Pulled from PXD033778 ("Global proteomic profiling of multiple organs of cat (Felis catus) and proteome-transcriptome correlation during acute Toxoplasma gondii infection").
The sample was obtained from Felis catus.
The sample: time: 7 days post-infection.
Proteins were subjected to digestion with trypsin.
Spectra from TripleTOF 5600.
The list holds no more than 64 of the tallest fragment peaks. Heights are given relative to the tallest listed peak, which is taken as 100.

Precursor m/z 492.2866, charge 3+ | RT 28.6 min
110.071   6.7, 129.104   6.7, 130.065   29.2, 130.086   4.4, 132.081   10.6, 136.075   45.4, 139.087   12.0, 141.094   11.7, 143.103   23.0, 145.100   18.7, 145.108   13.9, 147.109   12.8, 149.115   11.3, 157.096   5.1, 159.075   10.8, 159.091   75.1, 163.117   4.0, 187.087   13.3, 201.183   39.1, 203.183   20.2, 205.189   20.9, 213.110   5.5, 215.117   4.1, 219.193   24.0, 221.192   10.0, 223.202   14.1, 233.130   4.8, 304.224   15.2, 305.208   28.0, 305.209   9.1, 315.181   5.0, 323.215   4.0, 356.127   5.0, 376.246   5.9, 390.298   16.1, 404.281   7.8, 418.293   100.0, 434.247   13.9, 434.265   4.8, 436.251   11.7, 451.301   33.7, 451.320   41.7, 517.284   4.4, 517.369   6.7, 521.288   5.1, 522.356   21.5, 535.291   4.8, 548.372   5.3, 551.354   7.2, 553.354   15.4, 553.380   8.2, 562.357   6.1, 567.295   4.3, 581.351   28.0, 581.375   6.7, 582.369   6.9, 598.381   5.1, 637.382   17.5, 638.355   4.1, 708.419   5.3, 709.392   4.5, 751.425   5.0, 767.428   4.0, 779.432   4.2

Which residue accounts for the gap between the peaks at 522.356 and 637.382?
Peak-to-peak difference 115.026; matches aspartate (D), residue mass 115.027.

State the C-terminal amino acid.
K, lysine.

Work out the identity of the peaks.
136.075 imm. Y | 159.091 imm. W | 390.298 a(1)+ | 418.293 b(1)+ | 451.320 y(1)+ | 522.356 y(2)+ | 581.351 b(2)+ | 637.382 y(3)+ | 708.419 y(4)+ | 767.428 b(3)+

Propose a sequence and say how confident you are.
{"(+304.21)-LYWADAK(+304.21)": 0.99}

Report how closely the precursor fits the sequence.
-4.2 ppm, based on a calculated m/z of 492.2887.

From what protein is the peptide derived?
EGF-like domain-containing protein (LRP1, A0ABI7YCZ1), residues 4059 to 4065; the same sequence is also encoded elsewhere (other genes: 2).